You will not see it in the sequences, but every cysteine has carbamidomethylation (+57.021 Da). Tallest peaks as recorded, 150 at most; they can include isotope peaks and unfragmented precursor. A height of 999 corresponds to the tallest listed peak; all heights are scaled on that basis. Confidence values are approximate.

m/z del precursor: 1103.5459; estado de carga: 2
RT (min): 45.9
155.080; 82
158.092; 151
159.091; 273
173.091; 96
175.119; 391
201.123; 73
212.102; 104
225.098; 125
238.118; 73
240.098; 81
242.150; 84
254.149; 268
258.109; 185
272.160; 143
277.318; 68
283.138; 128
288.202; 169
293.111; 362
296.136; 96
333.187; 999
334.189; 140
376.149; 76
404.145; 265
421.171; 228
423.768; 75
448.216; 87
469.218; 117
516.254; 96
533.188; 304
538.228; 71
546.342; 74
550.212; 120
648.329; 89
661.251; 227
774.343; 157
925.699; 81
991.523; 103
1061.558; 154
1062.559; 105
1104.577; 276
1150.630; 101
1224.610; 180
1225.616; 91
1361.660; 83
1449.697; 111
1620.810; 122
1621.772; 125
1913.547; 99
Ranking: {"ATVAGWTASHYATQLTVDGTR": 0.99}
Modifications: none | Share of listed intensity explained: 50% | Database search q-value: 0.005
Annotation: 175.119 is y1, 333.187 is y3, 448.216 is y4, 648.329 is y6, 1061.558 is y10, 1224.610 is y11, 1361.660 is y12, 1620.810 is y15, 173.091 is b2, 272.160 is b3, 158.092 is y1-NH3, 155.080 is b2-H2O, 254.149 is b3-H2O, 201.123 is TV internal, 225.098 is SH internal, 242.150 is QL internal, 296.136 is ASH internal, 159.091 is immonium W, 334.189 is y3 13C, 1062.559 is y10 13C, 1225.616 is y11 13C

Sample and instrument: The proteins were cleaved with trypsin. Fragmented using HCD.